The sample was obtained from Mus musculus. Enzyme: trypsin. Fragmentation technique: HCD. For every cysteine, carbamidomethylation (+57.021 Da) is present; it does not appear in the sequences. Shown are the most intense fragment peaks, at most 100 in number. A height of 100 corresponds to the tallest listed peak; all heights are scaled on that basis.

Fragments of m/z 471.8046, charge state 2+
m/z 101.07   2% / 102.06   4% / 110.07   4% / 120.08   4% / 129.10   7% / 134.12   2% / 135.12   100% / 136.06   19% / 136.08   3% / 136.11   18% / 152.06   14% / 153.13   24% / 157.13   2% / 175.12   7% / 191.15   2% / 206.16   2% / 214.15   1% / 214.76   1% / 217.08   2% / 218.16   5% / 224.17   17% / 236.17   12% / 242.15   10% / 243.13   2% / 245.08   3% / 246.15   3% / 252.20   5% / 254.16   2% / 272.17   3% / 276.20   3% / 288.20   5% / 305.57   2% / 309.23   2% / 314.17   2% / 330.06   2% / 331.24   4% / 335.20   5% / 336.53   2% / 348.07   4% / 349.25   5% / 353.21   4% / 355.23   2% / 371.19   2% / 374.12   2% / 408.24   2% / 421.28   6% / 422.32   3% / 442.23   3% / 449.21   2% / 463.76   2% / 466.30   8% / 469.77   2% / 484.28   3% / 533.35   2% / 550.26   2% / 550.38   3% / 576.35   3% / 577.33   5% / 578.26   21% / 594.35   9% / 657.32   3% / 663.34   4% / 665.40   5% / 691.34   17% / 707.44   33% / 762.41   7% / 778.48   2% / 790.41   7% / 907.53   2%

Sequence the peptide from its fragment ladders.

The neutral mass calculated from the precursor m/z 471.8046 and charge 2+ is 941.595 Da.

y series, reading in from the C-terminus, initial value water plus a proton (19.018):
y1 153.13: +134.11 = K(+6.02)
y2 224.17: +71.04 = A
y3 353.21: +129.04 = E
y4 466.30: +113.09 = L/I
y5 594.35: +128.05 = Q
y6 707.44: +113.09 = L/I
From the last y ion to the intact peptide (MH+): 235.16 = residues not identified by this step

b ladder, read from the N-terminal end, beginning with a proton (1.007):
b 236.17: +235.16 = residues not identified by this step
b 349.25: +113.08 = L/I

Partial sequence: <gap 235.16>LQLEAK(+6). L is written for L/I.

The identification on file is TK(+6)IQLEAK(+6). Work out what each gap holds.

235.16 Da is TK(+6), whose residues add up to 235.163.
The whole peptide comes to 941.595 Da, against 941.595 measured.

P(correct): 99%
What each peak is:
- y1-H2O, 135.12
- y6, 707.44
- y1, 153.13
- y1-NH3, 136.11
- y2, 224.17
- b2, 236.17
- y5, 594.35
- y4, 466.30
- y7(2+), 421.28
- y5-NH3, 577.33
- b2-H2O, 218.16
- y3-H2O, 335.20
- b3, 349.25
- y3, 353.21
- b3-H2O, 331.24
- imm E, 102.06
- y5-H2O, 576.35
- internal IQLE, 484.28
- internal QLEA, 442.23
- internal QLE, 371.19
- internal IQL, 355.23
- y2-H2O, 206.16
- imm Q, 101.07
- internal LEA, 314.17